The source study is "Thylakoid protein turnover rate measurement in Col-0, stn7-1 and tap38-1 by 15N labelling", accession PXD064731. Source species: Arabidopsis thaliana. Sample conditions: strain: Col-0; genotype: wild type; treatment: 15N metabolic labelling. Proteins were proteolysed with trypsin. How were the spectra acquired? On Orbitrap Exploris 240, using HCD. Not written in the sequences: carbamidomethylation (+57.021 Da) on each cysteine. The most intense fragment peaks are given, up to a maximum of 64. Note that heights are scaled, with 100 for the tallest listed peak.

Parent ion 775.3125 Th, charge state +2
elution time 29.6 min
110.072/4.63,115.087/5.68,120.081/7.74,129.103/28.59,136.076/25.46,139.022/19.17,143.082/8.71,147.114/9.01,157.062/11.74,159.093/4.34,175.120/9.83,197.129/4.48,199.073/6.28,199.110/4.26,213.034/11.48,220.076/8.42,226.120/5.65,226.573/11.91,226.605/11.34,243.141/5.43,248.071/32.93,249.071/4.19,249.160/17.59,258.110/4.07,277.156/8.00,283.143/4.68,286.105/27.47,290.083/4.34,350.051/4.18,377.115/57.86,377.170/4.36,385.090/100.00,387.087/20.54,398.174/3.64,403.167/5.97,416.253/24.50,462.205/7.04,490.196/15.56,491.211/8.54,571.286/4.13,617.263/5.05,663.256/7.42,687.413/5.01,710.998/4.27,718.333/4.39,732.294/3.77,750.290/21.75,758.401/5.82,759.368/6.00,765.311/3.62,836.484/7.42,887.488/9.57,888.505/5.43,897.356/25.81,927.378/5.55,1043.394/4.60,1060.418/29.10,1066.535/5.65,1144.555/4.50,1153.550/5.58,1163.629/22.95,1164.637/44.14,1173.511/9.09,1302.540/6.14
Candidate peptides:
1) SCEIYFSGDNKDD | 99%
Mods: only the fixed ones
Formula: C64H92N16O27S
Precursor mass error: +4.3 ppm
Backbone bonds with an ion: 9 of 12
Species: Arabidopsis thaliana
Precursor neutral mass: 1548.610 Da
Fragment annotation: imm. F 120.08 | imm. Y 136.08 | a2+ 220.08 | b2+ 248.07 | y2+ 249.07 | b3+ 377.12 | y3+ 377.17 | int(YFS) 398.17 | int(CEI) 403.17 | b4+ 490.20 | y4+ 491.21 | y6+ 663.26 | y7-H2O+ 732.29 | y7+ 750.29 | y8+ 897.36 | y9-NH3+ 1043.39 | y9+ 1060.42 | y10+ 1173.51 | y11+ 1302.54